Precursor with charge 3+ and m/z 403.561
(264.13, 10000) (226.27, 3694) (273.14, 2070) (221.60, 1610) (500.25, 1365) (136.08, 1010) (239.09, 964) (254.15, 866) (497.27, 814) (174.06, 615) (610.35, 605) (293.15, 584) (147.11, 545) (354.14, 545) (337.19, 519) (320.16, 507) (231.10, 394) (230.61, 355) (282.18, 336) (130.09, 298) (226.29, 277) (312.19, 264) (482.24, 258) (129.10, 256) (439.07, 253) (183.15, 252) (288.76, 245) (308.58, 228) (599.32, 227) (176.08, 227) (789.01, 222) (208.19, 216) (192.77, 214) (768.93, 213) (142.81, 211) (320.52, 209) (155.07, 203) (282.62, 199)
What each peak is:
y1 +K 147.11
y2 +W[Trp->Kynurenin] 337.19
y3 +Y 500.25
y4 +V 599.32
b3 +TPL 312.19
b5 +AN 497.27
b6 +L 610.35
y1-18 129.10
y1-17 130.09
y2-17 320.16
y3-18 482.24
Imm-Y 136.08
Matches:
1. TPLANLVYW[Trp->Kynurenin]K (90%)
Formula: C58H89N13O15 | Calculated mass: 1207.6601 Da | Protein: Photosystem I P700 chlorophyll a apoprotein A2 (psaB, P09144) | Protein positions: 686-695 | Stretches of unproven order: T1-L3, A4-N5

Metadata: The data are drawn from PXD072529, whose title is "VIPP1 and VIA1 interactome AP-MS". Species listed for the study: Synechocystis sp. PCC 6803 and Chlamydomonas reinhardtii. Recorded for this sample: extract: co-immunoprecipitation eluate, in-gel trypsin digest. Peptides were generated by digestion with trypsin. Fragmentation method: HCD.